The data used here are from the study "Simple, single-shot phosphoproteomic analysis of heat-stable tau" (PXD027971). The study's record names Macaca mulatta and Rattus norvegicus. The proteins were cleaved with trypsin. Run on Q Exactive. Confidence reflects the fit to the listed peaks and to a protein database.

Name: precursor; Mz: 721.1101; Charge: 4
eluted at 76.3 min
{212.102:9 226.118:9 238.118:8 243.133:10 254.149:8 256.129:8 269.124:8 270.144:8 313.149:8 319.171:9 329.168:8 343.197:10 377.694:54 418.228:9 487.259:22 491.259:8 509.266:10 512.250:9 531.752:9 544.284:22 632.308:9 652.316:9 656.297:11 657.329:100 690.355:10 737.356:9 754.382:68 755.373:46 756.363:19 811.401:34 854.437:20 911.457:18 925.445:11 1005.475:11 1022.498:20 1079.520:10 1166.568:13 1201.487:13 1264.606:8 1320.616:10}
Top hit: GP(ox)KGENGVVGPTGPVGAAGPSGPNGPP(ox)GPAGSR
Assignment confidence: 65%
Fragment assignments: {"212.102": "int(PN)", "226.118": "int(AGP)", "238.118": "int(GPT-H2O)", "254.149": "int(VGP)", "256.129": "int(GPT)", "269.124": "int(GPN)", "313.149": "int(GPTG)", "319.171": "y3", "329.168": "y7(2+)", "377.694": "y8(2+)", "487.259": "y5", "509.266": "int(PTGPVG)", "531.752": "y12-NH3(2+)", "544.284": "y6", "656.297": "b7", "657.329": "y7", "737.356": "b8-H2O", "754.382": "y8", "755.373": "b8", "811.401": "y9", "854.437": "b9", "911.457": "b10", "925.445": "y10", "1005.475": "y11-NH3", "1022.498": "y11", "1079.520": "y12", "1166.568": "b13", "1320.616": "y15"}